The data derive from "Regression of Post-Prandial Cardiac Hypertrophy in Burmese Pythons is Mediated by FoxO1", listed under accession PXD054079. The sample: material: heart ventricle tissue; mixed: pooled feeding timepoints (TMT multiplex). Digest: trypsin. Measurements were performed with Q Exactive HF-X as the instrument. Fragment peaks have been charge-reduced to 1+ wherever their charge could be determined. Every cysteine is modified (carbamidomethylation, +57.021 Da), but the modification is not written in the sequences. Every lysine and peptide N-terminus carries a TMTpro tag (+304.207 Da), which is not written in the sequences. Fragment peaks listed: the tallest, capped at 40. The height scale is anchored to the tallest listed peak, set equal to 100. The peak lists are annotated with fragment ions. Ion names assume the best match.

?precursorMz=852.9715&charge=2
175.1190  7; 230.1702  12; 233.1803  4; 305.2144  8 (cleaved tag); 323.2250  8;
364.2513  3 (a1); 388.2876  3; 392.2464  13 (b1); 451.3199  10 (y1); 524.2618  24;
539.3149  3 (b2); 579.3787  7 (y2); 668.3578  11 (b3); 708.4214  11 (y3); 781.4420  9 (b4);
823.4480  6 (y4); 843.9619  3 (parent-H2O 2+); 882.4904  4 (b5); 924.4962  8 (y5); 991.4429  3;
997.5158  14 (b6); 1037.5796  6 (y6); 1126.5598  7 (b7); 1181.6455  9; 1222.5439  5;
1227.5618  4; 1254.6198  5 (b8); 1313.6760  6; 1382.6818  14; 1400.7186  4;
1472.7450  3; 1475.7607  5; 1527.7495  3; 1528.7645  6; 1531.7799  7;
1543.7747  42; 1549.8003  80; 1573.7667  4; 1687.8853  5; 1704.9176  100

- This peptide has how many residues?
  9 residues.

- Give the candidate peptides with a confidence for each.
  SFELTDEQK, probability 0.99

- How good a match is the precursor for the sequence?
  The calculated m/z comes out at 852.9686, for an error of +3.4 ppm.

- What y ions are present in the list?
  y1, y2, y3, y4, y5 and y6.

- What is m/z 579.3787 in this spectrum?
  It is y2 at m/z 579.3787: the last 2 residues (QK), charge 1+.